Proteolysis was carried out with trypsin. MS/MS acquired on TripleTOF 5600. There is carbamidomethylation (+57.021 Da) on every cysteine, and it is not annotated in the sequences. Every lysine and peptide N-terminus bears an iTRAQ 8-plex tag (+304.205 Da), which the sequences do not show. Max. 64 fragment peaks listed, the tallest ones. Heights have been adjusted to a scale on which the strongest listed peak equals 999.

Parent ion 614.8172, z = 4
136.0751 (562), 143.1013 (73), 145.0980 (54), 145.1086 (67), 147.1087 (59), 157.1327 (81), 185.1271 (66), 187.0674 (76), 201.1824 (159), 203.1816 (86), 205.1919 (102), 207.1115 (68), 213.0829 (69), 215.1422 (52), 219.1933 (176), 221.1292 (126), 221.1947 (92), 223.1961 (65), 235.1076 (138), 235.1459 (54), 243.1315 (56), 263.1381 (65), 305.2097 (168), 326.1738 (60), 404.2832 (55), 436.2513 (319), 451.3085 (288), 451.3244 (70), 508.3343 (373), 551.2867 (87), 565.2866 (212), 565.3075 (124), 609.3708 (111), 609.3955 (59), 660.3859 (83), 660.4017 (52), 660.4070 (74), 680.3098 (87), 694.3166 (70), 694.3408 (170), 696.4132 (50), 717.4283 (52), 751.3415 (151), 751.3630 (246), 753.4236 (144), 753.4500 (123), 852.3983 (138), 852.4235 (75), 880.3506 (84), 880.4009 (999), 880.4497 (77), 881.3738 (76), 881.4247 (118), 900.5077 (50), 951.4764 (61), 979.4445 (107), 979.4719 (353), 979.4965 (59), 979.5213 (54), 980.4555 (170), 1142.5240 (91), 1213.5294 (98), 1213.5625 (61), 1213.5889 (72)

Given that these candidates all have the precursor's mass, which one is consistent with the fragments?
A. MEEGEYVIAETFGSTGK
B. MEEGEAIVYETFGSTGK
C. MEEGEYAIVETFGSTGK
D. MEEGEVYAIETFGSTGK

MEEGEVYAIETFGSTGK, choice D. The b and y ion matches total 12 for A, 12 for B, 11 for C and 14 for D.

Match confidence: almost certain, 99%
Annotated peaks:
- imm(Y), 136.08
- internal-AI-CO, 157.13
- internal-AI, 185.13
- internal-YA-CO, 207.11
- internal-YA, 235.11
- internal-VY-CO, 235.15
- internal-IE, 243.13
- internal-VY, 263.14
- intact tag, 305.21
- b1, 436.25
- y1, 451.32
- y2, 508.33
- b2, 565.29
- y3, 609.40
- b3, 694.34
- y4, 696.41
- b4, 751.36
- y5, 753.45
- b5, 880.40
- y6, 900.51
- a6, 951.48
- b6, 979.47
- b7, 1142.52
- b8, 1213.56